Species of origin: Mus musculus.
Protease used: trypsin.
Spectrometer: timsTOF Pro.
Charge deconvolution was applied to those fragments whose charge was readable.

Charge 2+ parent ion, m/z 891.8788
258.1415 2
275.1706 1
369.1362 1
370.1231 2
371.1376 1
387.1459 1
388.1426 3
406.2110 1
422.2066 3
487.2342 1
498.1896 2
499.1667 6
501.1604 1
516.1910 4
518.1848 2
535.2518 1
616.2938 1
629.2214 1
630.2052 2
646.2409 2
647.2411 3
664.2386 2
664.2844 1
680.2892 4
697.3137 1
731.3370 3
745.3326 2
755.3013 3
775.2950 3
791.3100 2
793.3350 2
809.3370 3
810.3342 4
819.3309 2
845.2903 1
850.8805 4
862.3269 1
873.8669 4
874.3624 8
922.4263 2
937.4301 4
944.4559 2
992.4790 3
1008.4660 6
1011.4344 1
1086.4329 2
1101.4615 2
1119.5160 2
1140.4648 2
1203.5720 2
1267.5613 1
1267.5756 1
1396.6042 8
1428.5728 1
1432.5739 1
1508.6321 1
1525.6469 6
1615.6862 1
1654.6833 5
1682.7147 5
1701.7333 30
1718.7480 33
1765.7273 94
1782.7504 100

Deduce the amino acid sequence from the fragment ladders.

Neutral mass 1781.743 Da (precursor m/z 891.8788, 2+).

Reading the y ions from the C-terminus, with water plus a proton (19.018) as the start:
y2 275.1706: +256.1528 = a gap that fits K + Q (order open)
y3 422.2066: +147.0360 = M(+15.99)
y5 680.2892: +258.0826 = tentatively E + E
y6 809.3370: +129.0478 = E
y7 937.4301: +128.0931 = K
y8 1008.4660: +71.0359 = A
y10 1267.5613: +259.0953 = a gap that fits C(+57.02) + V, or M + Q (order open)
y11 1396.6042: +129.0429 = E
y12 1525.6469: +129.0427 = E
y13 1654.6833: +129.0364 = E
Step from the last y ion to MH+: 128.07 = Q

b series from the N-terminal end, starting value H+ (1.007):
b? 387.1459: +386.1386 = residues not identified by this step
b? 516.1910: +129.0451 = E
b? 647.2411: +131.0501 = M
b? 775.2950: +128.0539 = Q

What the steps support is QEEEMQAKE(258.0826 Da)M[+15.9949](256.1528 Da); they leave the rest open.

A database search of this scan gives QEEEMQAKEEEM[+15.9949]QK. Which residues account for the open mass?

The gap of 258.0826 is EE, calculated 258.085.
The gap of 256.1528 is QK, calculated 256.154.
Calculated mass 1781.745 Da; observed 1781.743 Da.

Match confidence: 99%
What each peak is:
y2-17	258.1415
y2	275.1706
b3-18	369.1362
b3-17	370.1231
b3	387.1459
y3	422.2066
b4-18	498.1896
b4-17	499.1667
b4	516.1910
y5-64	616.2938
b5-18	629.2214
b5-17	630.2052
b5	647.2411
y5	680.2892
y6-64	745.3326
b6	775.2950
y6-18	791.3100
y6	809.3370
y13-17(2+)	819.3309
y7	937.4301
y8	1008.4660
b9-17	1086.4329
y10-64	1203.5720
y10	1267.5613
y11	1396.6042
y12-17	1508.6321
y12	1525.6469
y13	1654.6833
p	1782.7504